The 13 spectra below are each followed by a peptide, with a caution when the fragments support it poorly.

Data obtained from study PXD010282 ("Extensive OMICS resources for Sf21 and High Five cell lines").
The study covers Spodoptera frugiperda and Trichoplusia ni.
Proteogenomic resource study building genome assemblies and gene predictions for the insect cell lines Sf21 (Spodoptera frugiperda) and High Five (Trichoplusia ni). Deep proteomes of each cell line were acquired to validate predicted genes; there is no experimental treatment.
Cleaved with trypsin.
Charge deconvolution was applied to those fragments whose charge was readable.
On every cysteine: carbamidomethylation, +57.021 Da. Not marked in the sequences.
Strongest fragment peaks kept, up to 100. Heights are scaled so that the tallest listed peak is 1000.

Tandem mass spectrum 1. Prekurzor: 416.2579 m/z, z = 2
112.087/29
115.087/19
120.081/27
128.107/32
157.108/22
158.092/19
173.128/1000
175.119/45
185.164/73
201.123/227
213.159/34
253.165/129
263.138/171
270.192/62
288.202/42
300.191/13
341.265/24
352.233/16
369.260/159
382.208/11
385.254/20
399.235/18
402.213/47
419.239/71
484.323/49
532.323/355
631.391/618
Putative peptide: SLVPFLR (40%)
Marked peaks:
a2+ 173.13
y5+ 631.39
y4+ 532.32
b2+ 201.12
int LV-CO 185.16
y2-H2O+ 270.19
y1+ 175.12
y2+ 288.20
int LV 213.16
imm. R-NH3 112.09
imm. F 120.08
y1-H2O+ 157.11
y1-NH3+ 158.09
b3+ 300.19

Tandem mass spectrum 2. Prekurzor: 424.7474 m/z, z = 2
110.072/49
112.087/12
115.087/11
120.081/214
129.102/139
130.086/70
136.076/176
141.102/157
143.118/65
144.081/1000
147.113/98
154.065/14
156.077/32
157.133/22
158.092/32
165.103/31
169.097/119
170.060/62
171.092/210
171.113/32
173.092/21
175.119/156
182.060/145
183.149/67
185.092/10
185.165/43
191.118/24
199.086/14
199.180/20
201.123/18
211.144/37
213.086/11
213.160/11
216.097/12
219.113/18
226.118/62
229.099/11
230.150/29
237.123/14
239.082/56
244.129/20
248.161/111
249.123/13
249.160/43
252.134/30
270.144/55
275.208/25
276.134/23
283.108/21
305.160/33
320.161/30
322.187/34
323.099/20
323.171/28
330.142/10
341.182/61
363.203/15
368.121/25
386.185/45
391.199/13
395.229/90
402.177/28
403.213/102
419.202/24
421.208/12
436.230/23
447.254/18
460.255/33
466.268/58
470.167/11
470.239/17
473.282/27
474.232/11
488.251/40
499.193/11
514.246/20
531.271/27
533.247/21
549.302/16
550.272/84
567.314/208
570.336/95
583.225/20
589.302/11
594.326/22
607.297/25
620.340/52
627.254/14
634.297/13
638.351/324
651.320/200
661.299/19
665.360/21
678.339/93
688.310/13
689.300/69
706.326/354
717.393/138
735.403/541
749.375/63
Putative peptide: LPATAFTK (98%)
Molecular formula: C40H65N9O11
Precursor mass error: -0.1 ppm
Share of listed intensity explained: 36%
Bonds covered: 7 of 7
Marked peaks:
y7+ 735.40
y6+ 638.35
imm. F 120.08
y5+ 567.31
y1-H2O+ 129.10
y7-H2O+ 717.39
y2+ 248.16
y1+ 147.11
y3+ 395.23
y1-NH3+ 130.09
a2+ 183.15
int ATA-H2O 226.12
int PATA 341.18
y4+ 466.27
int PAT 270.14
y6-H2O+ 620.34
int PATAF 488.25
b2+ 211.14
int PAT-H2O 252.13
int TAF 320.16
y2-H2O+ 230.15
int ATA 244.13
y5-H2O+ 549.30
int ATAF 391.20
int TAFT 421.21
int PATAFT 589.30

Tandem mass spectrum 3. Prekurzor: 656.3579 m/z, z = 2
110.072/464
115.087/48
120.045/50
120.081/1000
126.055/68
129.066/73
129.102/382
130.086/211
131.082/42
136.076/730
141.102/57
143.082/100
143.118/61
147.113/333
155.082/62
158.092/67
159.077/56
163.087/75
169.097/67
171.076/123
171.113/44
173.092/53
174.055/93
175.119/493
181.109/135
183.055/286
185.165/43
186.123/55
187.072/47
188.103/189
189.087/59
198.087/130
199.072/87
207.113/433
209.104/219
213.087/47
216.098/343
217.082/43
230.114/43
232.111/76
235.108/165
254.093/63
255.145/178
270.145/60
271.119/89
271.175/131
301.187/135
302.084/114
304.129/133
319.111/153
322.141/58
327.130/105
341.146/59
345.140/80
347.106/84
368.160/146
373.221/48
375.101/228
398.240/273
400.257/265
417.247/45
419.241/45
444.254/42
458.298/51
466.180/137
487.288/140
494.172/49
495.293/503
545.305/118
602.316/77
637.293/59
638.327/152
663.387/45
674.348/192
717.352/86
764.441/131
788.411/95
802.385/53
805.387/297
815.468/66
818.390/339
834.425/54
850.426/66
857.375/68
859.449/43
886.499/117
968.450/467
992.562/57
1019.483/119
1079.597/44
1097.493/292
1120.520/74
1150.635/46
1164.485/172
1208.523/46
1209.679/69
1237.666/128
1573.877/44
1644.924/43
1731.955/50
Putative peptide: unassigned

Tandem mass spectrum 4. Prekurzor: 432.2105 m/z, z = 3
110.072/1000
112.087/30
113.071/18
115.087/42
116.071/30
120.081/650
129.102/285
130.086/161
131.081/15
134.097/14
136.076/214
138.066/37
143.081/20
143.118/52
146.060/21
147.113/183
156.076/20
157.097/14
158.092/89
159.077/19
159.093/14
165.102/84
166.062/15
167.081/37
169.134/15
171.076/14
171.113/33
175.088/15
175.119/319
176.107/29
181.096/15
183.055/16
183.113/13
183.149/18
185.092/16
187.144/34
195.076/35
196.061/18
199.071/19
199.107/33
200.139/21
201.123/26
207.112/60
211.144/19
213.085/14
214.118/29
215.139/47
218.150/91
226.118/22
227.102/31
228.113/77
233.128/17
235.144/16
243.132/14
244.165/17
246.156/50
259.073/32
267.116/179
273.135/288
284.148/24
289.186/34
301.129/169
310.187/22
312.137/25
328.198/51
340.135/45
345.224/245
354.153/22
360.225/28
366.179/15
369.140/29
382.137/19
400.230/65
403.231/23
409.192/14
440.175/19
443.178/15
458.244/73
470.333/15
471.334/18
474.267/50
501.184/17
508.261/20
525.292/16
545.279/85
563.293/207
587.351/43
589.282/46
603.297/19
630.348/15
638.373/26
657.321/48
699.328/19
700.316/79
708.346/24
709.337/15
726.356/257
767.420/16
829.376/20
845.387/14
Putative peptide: unidentified

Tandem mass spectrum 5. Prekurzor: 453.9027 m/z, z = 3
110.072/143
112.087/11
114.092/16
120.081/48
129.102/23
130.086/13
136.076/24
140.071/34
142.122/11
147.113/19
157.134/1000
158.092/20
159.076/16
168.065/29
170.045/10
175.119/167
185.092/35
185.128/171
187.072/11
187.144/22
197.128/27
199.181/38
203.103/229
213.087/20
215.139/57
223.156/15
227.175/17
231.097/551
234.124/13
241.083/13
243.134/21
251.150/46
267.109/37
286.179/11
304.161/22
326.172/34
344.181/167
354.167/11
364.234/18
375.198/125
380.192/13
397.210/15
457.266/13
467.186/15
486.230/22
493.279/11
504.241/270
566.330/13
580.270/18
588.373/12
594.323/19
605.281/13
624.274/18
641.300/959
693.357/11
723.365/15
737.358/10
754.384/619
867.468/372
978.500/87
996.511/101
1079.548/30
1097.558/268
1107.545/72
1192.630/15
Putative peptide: no peptide assigned

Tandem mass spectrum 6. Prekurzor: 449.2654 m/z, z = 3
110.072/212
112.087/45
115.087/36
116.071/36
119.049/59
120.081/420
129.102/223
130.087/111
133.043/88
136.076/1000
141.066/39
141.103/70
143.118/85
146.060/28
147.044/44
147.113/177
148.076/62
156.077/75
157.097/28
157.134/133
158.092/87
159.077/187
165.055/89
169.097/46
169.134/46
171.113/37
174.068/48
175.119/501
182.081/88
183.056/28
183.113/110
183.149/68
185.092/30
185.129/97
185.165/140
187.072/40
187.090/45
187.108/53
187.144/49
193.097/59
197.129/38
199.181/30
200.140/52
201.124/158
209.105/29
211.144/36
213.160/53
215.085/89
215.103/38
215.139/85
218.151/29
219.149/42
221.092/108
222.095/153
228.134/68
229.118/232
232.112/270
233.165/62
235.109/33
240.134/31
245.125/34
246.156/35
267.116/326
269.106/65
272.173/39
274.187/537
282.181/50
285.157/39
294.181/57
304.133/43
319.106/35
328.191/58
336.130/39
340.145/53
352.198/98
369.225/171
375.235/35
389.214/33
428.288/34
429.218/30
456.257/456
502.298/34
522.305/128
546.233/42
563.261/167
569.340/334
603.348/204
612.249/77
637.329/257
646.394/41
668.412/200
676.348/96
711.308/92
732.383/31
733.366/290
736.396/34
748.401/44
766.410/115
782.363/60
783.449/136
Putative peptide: unidentified

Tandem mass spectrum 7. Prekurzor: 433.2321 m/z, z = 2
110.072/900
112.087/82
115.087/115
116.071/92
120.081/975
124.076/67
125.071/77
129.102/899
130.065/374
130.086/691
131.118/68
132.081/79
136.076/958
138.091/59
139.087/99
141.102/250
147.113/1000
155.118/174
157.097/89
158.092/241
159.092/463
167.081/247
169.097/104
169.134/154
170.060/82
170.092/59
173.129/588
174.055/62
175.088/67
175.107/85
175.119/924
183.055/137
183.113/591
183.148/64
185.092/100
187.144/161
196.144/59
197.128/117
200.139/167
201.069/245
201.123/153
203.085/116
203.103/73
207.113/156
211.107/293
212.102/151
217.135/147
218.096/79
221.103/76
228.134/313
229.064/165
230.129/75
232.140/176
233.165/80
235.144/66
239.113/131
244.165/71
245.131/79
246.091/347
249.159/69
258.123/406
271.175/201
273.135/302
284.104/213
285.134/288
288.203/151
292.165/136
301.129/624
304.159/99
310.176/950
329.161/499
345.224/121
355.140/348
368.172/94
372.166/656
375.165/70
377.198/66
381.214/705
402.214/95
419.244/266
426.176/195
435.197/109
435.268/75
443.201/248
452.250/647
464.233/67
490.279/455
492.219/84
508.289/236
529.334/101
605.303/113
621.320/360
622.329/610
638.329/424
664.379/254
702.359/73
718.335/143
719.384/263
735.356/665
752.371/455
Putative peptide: INWAAYK (95%)
Molecular formula: C42H60N10O10
Precursor mass error: +0.3 ppm
Share of listed intensity explained: 36%
Bonds covered: 6 of 6
Species: Spodoptera frugiperda
Marked peaks:
y1+ 147.11
imm. Y 136.08
y2+ 310.18
y1-H2O+ 129.10
y3+ 381.21
y1-NH3+ 130.09
int NWA 372.17
y4+ 452.25
int WAA 329.16
imm. W 159.09
y6+ 752.37
y5+ 638.33
b2+ 228.13
b2-NH3+ 211.11
int NWAA 443.20
a2+ 200.14
y2-H2O+ 292.17
y6-NH3++ 368.17

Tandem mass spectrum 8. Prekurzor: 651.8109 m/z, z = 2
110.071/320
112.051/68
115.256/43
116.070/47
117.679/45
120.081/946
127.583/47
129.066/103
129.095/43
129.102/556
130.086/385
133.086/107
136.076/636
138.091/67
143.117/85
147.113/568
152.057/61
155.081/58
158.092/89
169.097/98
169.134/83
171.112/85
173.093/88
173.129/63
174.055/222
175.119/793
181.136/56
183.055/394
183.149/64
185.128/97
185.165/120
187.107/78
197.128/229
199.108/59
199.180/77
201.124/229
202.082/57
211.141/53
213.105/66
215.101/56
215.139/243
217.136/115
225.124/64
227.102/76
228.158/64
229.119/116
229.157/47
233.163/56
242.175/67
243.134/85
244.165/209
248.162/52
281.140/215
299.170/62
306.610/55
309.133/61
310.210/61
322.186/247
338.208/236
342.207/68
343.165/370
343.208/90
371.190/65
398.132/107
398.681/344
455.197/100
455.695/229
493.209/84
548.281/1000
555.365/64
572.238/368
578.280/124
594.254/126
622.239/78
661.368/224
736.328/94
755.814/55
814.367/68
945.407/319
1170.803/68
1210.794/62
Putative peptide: none found

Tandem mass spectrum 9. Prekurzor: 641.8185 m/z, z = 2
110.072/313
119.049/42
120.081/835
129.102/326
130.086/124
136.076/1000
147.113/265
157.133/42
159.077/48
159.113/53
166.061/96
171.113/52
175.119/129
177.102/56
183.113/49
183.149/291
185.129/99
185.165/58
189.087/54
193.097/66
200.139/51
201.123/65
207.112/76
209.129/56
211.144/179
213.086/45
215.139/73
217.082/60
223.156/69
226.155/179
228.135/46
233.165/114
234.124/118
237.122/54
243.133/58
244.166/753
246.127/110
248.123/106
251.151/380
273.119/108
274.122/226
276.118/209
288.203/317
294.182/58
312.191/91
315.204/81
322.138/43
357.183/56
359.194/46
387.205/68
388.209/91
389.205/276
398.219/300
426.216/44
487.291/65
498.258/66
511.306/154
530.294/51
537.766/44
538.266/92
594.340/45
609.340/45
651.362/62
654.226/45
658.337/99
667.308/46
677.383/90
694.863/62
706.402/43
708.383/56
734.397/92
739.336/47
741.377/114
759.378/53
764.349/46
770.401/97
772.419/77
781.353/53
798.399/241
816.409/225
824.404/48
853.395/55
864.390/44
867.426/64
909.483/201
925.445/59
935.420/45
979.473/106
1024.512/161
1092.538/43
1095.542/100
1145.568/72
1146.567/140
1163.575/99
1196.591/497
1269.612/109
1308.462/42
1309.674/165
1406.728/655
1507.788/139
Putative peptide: unknown

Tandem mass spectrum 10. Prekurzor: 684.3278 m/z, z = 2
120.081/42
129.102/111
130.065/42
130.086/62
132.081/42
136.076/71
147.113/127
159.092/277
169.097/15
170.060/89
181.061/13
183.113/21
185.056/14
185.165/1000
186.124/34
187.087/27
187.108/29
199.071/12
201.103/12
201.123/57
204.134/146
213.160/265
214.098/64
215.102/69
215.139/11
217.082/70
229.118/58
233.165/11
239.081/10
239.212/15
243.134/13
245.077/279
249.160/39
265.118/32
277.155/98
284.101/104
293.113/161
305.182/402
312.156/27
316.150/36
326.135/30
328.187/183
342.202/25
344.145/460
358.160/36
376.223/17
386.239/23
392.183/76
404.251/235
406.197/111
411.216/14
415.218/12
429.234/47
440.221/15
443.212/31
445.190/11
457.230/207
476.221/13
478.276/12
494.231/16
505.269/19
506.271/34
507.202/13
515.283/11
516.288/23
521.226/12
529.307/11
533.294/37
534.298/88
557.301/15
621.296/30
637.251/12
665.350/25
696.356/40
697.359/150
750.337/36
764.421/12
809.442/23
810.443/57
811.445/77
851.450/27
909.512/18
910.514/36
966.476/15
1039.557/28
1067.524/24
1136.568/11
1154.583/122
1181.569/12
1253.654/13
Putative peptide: WNTDSVEEFLK (90%)
Molecular formula: C62H90N14O21
Precursor mass error: +0.4 ppm
Share of listed intensity explained: 13%
Bonds covered: 7 of 10
Species: Spodoptera frugiperda
Marked peaks:
imm. W 159.09
y1+ 147.11
y1-H2O+ 129.10
b2-NH3+ 284.10
y1-NH3+ 130.09
imm. F 120.08
y7+ 851.45
y5+ 665.35
y9+ 1067.52
y8+ 966.48
y10+ 1181.57
y6+ 764.42

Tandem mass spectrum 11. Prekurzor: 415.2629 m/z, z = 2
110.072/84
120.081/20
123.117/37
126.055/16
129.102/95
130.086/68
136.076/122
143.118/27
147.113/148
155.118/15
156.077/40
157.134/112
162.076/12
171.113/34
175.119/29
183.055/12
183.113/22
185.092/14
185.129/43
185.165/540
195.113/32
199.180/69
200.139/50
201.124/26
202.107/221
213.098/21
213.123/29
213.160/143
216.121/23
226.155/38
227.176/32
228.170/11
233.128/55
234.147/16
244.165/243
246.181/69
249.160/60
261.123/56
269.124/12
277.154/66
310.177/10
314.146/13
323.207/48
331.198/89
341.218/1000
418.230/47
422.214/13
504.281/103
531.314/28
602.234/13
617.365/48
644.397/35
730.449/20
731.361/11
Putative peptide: VIIYPPK (98%)
Molecular formula: C42H68N8O9
Precursor mass error: +0.4 ppm
Share of listed intensity explained: 70%
Bonds covered: 6 of 6
Marked peaks:
y3+ 341.22
a2+ 185.17
y2+ 244.17
y1+ 147.11
b2+ 213.16
imm. Y 136.08
y4+ 504.28
y1-H2O+ 129.10
int II-CO 199.18
y1-NH3+ 130.09
int IY 277.15
int IY-CO 249.16
int YP 261.12
int YP-CO 233.13
y5+ 617.37
y3-H2O+ 323.21
y2-H2O+ 226.16
int II 227.18
int PP 195.11
y6+ 730.45

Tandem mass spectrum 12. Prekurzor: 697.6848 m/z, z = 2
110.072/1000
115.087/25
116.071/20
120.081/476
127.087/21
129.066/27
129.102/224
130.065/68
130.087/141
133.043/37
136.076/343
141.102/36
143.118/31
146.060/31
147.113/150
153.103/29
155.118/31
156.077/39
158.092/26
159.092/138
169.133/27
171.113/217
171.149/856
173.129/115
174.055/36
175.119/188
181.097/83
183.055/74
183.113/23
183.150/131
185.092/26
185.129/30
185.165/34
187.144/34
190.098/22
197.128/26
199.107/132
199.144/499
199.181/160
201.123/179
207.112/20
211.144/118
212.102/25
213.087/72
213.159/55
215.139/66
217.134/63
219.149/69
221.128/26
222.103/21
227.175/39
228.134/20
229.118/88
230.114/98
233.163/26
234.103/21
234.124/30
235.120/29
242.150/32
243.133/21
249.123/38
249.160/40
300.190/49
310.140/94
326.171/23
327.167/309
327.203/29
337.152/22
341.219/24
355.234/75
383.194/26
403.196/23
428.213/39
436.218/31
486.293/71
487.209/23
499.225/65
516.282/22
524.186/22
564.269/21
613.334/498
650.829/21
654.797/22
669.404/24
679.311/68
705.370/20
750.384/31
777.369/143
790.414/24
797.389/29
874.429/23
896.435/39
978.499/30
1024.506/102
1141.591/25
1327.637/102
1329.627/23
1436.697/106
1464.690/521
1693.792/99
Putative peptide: none found

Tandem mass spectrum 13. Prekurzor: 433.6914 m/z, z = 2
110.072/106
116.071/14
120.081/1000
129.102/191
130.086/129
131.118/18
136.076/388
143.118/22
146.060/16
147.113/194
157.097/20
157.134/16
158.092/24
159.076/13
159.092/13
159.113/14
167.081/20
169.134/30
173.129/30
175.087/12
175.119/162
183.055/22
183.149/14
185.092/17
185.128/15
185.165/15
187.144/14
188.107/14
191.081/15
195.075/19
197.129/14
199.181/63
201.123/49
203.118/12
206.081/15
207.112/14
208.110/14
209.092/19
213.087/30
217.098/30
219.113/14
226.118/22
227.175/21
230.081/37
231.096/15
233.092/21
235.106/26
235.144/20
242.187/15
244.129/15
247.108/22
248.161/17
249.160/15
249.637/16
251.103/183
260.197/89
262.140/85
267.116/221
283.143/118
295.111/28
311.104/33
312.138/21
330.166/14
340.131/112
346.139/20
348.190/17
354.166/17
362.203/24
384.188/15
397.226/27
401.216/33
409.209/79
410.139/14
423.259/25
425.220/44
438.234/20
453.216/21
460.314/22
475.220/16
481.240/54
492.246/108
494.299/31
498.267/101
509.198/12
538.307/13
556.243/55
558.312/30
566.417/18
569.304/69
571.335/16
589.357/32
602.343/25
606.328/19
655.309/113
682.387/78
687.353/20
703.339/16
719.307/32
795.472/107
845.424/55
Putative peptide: no confident match